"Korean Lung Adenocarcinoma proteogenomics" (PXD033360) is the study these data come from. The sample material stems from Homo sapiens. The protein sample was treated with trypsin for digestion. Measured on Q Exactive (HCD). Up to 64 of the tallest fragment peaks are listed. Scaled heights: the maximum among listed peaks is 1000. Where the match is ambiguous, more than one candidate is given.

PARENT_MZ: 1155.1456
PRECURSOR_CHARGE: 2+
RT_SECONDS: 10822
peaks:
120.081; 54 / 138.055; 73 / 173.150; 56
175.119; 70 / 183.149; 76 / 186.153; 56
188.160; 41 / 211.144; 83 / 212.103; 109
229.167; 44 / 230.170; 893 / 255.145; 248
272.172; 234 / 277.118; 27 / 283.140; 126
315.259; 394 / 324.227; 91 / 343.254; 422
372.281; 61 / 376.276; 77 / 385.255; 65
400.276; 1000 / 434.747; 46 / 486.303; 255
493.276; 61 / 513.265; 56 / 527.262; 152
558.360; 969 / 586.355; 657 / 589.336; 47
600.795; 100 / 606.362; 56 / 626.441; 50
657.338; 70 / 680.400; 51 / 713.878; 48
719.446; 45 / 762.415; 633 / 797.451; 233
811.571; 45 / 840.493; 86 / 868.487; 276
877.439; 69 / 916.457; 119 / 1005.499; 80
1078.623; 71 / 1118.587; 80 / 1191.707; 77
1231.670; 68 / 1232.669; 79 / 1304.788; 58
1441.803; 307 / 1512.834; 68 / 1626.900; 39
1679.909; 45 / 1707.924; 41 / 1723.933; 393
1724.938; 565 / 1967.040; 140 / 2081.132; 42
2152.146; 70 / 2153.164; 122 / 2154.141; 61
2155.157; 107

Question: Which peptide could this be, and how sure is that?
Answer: (tmt)-IGWPNAPILIQDFETLPR (high)

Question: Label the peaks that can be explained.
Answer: 120.081 = immonium F, 175.119 = y1, 183.149 = internal-PI-28, 211.144 = internal-PI, 212.103 = internal-PN, 230.170 = tag ion, 255.145 = y2-17, 272.172 = y2, 277.118 = internal-FE, 283.140 = internal-PNA, 315.259 = a1, 324.227 = internal-PIL, 343.254 = b1, 372.281 = a2, 385.255 = y3, 400.276 = b2, 486.303 = y4, 493.276 = internal-PNAPI, 558.360 = a3, 586.355 = b3, 606.362 = internal-PNAPIL, 680.400 = internal-PILIQD, 762.415 = y6, 797.451 = b5, 840.493 = a6, 868.487 = b6, 877.439 = y7, 1005.499 = y8, 1078.623 = b8, 1118.587 = y9, 1191.707 = b9, 1231.670 = y10, 1232.669 = y10 13C, 1304.788 = b10, 1441.803 = y12, 1512.834 = y13, 1723.933 = y15, 1724.938 = y15 13C, 1967.040 = y17